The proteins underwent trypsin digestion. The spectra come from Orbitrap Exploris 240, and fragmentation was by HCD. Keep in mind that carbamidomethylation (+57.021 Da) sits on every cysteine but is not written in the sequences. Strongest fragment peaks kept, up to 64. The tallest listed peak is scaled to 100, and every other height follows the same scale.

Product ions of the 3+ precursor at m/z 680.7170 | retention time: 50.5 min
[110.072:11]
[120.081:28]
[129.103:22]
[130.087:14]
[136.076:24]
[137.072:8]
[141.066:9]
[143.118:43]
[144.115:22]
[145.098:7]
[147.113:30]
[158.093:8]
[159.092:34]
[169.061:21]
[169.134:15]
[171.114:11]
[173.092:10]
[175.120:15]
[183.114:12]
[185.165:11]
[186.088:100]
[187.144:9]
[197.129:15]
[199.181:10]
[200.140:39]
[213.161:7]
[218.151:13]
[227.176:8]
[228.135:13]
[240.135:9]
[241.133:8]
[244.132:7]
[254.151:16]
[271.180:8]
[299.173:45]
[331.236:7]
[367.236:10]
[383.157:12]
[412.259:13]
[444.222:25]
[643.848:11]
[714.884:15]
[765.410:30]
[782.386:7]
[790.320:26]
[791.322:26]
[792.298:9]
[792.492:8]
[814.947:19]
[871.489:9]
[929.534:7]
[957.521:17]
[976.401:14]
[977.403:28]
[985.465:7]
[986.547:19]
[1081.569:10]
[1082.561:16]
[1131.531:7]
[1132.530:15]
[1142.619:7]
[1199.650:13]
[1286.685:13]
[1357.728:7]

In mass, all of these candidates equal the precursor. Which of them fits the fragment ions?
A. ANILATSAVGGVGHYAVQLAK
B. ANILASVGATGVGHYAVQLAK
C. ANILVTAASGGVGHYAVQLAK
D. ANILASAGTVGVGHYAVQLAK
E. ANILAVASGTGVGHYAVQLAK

Final answer: C, ANILVTAASGGVGHYAVQLAK.

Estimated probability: 0.99
Ions assigned: imm. H 110.072; y1-H2O 129.103; y1-NH3 130.087; imm. Y 136.076; internal AV-CO 143.118; internal TA-CO 145.098; y1 147.113; a2 158.093; b2-NH3 169.061; internal AV 171.114; internal TA 173.092; internal LV-CO 185.165; b2 186.088; internal IL-CO 199.181; y2-H2O 200.140; internal LV 213.161; y2 218.151; internal IL 227.176; internal NI 228.135; internal TAA 244.132; a3 271.180; b3 299.173; y3 331.236; b4 412.259; y13++ 643.848; y15++ 714.884; y16++ 765.410; y17++ 814.947; y18++ 871.489; y8 929.534; y9 986.547; y12 1199.650; y13 1286.685; y14 1357.728